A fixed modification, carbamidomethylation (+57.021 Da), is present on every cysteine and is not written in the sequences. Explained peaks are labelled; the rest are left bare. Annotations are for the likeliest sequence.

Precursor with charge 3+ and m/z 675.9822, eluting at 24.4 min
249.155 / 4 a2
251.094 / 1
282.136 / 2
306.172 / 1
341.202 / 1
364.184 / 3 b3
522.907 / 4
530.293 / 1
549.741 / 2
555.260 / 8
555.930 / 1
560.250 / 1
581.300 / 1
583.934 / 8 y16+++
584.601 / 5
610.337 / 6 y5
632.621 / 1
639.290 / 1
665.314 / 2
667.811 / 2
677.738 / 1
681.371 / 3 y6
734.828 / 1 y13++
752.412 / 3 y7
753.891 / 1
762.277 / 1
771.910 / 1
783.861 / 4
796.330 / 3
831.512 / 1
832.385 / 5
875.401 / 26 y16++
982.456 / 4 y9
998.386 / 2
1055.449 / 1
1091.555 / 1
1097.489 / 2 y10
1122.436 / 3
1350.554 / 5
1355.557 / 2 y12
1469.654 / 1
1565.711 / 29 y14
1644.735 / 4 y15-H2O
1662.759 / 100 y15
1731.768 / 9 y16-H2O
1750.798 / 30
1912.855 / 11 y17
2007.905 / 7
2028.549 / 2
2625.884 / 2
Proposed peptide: IYSPPLEEDDDAALNHAR (prob. 99%)
Modifications: none
Elemental formula: C87H132N24O32
Theoretical neutral mass: 2024.9439 Da
Precursor error: -9.5 ppm
Intensity explained: 67%
Source protein: Septin-type G domain-containing protein (PDIGIT_LOCUS3028, A0A9W4U7V6)
Protein's organism: Periconia digitata
Order not fixed by the main ion series: L14-R18

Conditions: The sample was sourced from Periconia digitata. Recorded for this sample: strain: Y3 (CNCM I-4278); material: mycelium. Cleavage enzyme: trypsin. The data come from timsTOF Pro.